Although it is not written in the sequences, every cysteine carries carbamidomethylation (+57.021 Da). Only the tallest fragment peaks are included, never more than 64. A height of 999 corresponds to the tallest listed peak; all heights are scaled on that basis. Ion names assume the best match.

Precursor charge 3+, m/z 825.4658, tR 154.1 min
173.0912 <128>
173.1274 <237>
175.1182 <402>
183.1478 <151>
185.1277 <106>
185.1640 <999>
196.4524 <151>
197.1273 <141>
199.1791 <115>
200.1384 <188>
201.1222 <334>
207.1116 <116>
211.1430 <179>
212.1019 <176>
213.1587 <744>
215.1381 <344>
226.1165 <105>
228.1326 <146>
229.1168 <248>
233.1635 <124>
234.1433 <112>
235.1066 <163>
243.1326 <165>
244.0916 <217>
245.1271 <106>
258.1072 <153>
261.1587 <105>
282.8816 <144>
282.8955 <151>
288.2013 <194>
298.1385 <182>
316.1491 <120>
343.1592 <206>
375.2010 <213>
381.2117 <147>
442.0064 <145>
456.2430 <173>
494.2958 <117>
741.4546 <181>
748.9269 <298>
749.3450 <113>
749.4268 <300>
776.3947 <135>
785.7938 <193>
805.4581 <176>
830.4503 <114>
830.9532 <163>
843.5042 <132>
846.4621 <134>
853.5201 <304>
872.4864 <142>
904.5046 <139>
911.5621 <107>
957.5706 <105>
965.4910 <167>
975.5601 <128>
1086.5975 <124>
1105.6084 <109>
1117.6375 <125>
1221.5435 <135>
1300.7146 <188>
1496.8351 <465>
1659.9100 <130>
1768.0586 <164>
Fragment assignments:
m/z 234.14: y2 +SK
m/z 381.21: y3 +F
m/z 494.30: y4 +I
m/z 872.49: y7 +LHQ
m/z 1086.60: y9 +DV
m/z 1300.71: y11 +TL
m/z 1496.84: y13 +PV
m/z 748.93: y13++
m/z 1659.91: y14 +Y
m/z 830.45: y14++
m/z 213.16: b2 +VI
m/z 185.16: a2
m/z 343.16: int. VEN
m/z 375.20: int. NLF
m/z 456.24: int. IVEN
m/z 749.43: y13++ M+1
m/z 830.95: y14++ M+1
Proposed sequence: VIVENLFYPVTLDVLHQIFSK, probability 0.90
Modifications: none; Molecular formula: C119H184N26O31; Theoretical neutral mass: 2473.3621 Da; Explained intensity: 37%; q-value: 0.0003; Organism: Sparus aurata; Measured neutral mass: 2473.376 Da; Residues whose order the peaks leave open: V1-I2, V3-F7, P9-V10, T11-L12, D13-V14, L15-Q17, S20-K21

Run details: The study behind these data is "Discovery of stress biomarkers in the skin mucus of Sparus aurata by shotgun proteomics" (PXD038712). Organism(s): Sparus aurata. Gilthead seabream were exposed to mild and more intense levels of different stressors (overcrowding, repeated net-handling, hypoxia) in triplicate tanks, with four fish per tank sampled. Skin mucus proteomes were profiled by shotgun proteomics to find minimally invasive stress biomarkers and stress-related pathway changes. Sample details: material: skin mucus; treatment: hypoxia. Digestion protease: trypsin. The spectra were recorded on Q Exactive.